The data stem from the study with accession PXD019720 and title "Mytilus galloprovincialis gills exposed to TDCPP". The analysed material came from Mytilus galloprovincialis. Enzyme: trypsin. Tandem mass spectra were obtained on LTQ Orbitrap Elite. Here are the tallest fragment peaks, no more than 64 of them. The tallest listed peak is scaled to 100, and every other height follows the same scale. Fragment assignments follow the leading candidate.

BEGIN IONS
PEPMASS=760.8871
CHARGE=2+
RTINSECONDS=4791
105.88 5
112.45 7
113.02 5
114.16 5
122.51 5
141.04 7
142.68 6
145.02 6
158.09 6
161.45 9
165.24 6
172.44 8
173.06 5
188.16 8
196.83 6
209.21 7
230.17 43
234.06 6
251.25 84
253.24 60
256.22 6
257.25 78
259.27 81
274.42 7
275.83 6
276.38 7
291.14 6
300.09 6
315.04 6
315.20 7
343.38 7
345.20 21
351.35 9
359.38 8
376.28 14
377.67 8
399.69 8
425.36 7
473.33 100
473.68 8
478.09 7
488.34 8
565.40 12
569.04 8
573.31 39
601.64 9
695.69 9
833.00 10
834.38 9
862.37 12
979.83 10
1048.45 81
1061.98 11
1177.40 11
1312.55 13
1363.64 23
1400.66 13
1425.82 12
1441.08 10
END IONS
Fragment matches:
y1 +K[TMT6plex]	376.28
y2 +P	473.33
b1 +[TMT6plex]-D	345.20
b3 +ID	573.31
b5 +EC[Carbamidomethyl]	862.37
b7 +AD	1048.45
a5	834.38
cleaved tag	230.17
Candidate sequences:
1) [TMT6plex]-DIDEC[Carbamidomethyl]ADPK[TMT6plex] - 98%
Modified residues: a TMT 6/10/11-plex tag on the N-terminus, carbamidomethylation on C5 and a TMT 6/10/11-plex tag on K9; Molecular formula: C58[13C]8H107N13[15N]2O23S; Theoretical neutral mass: 1519.7594 Da; Protein match: Fibrillin 1 (MGAL_10B036187, A0A8B6GUZ8); Residues: 453-461; Taxon: Mytilus galloprovincialis; Residues the ladder does not order: I2-D3, E4-C5, A6-D7